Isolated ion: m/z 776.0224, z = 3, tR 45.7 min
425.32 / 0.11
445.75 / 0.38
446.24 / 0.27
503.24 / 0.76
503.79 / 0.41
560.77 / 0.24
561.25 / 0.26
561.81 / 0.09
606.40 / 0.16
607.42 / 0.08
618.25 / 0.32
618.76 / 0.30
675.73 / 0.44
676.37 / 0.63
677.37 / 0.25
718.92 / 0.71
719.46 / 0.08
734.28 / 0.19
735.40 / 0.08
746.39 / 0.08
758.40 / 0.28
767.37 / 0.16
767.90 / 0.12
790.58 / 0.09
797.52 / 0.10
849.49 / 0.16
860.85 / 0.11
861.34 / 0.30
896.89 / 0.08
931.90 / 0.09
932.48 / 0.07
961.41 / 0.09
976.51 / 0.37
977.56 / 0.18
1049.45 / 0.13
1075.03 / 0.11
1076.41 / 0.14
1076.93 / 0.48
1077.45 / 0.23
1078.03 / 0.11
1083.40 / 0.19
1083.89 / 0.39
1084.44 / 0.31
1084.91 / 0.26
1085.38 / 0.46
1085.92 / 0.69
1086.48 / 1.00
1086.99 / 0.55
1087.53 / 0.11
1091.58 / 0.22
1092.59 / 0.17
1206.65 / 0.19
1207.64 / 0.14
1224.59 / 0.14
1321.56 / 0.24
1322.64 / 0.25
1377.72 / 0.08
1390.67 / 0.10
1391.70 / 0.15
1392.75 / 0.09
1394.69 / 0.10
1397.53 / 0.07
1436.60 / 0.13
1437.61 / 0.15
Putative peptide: [TMTpro]-TAEALADDDDDRGAAAC[Carbamidomethyl]ER
Est. probability: 99%
Alternatives: none close
PTMs: a TMTpro tag on the N-terminus and carbamidomethylation on C17 | Formula: C85[13C]7H149N27[15N]2O39S | Precursor mass error: -0.4 ppm | Intensity explained: 37% | Bond coverage: 10 of 18 | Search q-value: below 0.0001 | Protein: Uncharacterized protein (KY5_6393c, A0A291QI72) | Measured neutral mass: 2325.045 Da
Assigned peaks: 445.75 is y8(2+) | 503.24 is y9(2+) | 560.77 is y10(2+) | 606.40 is b3 or y5 | 618.25 is y11(2+) | 675.73 is y12(2+) | 718.92 is b11(2+) | 734.28 is y7 | 735.40 is y7 M+1 | 790.58 is b5 | 860.85 is y16(2+) or b14(2+) | 896.89 is b15(2+) | 931.90 is b16(2+) | 976.51 is b7 | 977.56 is b7 M+1 | 1076.93 is b18(2+) | 1091.58 is b8 | 1092.59 is b8 M+1 | 1206.65 is b9 | 1207.64 is b9 M+1 | 1321.56 is b10 | 1436.60 is b11

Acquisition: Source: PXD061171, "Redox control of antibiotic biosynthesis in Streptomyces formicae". The sample material stems from Streptomyces formicae. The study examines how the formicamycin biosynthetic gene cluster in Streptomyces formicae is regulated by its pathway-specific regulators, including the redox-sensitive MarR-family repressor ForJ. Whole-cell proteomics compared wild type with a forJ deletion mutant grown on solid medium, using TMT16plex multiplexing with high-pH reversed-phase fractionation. Sample conditions: material: whole-cell biomass; medium: SFM agar; time: 5 days growth. The peptides result from digestion with trypsin. Instrument: Orbitrap Eclipse, CID. The fragment scans are low resolution (about ±0.5 m/z).